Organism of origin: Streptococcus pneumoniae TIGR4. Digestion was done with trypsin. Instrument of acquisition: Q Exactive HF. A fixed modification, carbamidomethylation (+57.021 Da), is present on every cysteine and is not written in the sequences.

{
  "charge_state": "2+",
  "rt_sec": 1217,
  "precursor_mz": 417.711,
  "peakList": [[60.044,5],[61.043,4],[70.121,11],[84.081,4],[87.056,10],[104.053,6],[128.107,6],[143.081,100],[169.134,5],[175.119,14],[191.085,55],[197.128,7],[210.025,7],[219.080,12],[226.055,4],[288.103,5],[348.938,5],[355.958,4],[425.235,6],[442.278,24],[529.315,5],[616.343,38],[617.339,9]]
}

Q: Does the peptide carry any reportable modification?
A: No.

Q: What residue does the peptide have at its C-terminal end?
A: Arginine, R.

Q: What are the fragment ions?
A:
a1: 60.044
immonium M: 104.053
internal PV-CO: 169.134
y1: 175.119
a2: 191.085
internal PV: 197.128
b2: 219.080
b3-H2O: 288.103
y4: 442.278
y5: 529.315
y6: 616.343

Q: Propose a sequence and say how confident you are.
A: SMSSPVAR
Probability: 0.99

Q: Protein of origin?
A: P-type Ca(2+) transporter (SP_1551, A0A0H2UQU8), residues 135 to 142.

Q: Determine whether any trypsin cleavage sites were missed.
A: None.

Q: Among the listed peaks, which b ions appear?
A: b2.